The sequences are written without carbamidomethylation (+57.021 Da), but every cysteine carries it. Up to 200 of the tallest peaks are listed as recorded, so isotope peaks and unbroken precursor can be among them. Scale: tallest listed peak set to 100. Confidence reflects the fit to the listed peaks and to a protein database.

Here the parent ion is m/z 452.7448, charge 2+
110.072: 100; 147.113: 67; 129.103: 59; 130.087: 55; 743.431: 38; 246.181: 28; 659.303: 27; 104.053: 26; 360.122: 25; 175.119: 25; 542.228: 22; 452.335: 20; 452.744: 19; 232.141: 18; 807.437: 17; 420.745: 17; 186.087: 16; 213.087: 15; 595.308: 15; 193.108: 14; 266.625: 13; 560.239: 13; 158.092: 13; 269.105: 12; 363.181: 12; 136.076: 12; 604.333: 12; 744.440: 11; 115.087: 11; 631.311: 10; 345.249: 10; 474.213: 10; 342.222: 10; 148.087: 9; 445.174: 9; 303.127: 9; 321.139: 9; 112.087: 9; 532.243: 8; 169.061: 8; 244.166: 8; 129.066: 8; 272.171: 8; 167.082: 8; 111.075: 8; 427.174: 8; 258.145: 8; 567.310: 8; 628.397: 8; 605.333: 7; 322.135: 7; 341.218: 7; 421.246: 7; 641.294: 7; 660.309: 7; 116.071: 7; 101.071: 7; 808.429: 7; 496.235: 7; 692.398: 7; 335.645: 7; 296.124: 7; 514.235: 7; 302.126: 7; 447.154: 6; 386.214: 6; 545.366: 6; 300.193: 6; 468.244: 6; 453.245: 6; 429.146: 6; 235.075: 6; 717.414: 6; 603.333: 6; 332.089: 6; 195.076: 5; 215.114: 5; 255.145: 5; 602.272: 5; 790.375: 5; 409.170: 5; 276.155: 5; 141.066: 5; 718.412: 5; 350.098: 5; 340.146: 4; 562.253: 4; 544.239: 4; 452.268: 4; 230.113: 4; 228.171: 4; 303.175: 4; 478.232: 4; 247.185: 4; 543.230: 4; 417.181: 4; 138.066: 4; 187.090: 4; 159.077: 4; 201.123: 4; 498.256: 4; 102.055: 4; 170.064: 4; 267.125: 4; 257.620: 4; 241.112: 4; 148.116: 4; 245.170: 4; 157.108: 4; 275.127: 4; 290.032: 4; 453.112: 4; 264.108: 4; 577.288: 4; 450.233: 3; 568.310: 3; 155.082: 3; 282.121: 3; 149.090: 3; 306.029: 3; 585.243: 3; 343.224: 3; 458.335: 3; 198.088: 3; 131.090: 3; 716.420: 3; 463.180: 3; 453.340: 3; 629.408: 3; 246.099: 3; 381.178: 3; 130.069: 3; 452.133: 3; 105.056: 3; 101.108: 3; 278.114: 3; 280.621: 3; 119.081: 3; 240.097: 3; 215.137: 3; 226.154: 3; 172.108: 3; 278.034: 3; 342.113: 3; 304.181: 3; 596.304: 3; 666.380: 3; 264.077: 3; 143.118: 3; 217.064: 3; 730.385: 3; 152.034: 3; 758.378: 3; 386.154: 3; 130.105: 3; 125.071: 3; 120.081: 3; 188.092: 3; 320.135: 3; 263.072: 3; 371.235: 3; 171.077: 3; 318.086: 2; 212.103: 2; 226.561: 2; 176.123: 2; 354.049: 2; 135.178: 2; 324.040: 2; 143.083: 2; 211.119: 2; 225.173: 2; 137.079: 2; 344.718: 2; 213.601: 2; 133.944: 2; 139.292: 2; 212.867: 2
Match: PDM[Oxidation]SIVVK (high, 99%)
Modified residues: oxidation on M3; Formula: C39H69N9O13S; Monoisotopic mass: 903.4736 Da; Precursor mass error: +1.6 ppm; Intensity explained: 41%; Cleavages seen: 6 of 7; Order not fixed by the main ion series: P1-D2
Labelled peaks:
147.113: y1
246.181: y2
345.249: y3
458.335: y4
545.366: y5
692.398: y6
213.087: b2
360.122: b3
447.154: b4
560.239: b5
659.303: b6
758.378: b7
129.103: y1-H2O
130.087: y1-NH3
228.171: y2-H2O
743.431: y7-CH4SO
195.076: b2-H2O
296.124: b3-CH4SO
342.113: b3-H2O
429.146: b4-H2O
542.228: b5-H2O
595.308: b6-CH4SO
641.294: b6-H2O
532.243: a5
631.311: a6
730.385: a7
420.745: prec-CH4SO++
452.744: prec++
300.193: internal-SIV
101.108: K immonium
104.053: M immonium
105.056: M immonium iso1
130.105: y1-H2O iso1
131.090: y1-NH3 iso1
148.116: y1 iso1
247.185: y2 iso1
421.246: prec-CH4SO++ iso1
453.245: prec++ iso1
543.230: b5-H2O iso1
660.309: b6 iso1
744.440: y7-CH4SO iso1

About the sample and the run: The sample comes from Arabidopsis thaliana. The study asks how the receptor-like kinase FERONIA controls ABA-mediated seed germination through the cytoplasmic kinase CARK1. The single deposited run is an LC-MS/MS analysis of CARK1 protein pulled down by immunoprecipitation, used to map the residues that FER phosphorylates. Sample details: material: immunoprecipitated protein; extract: immunoprecipitation, tryptic digest. Enzymatic digestion was performed using trypsin. These are HCD spectra acquired on Q Exactive HF.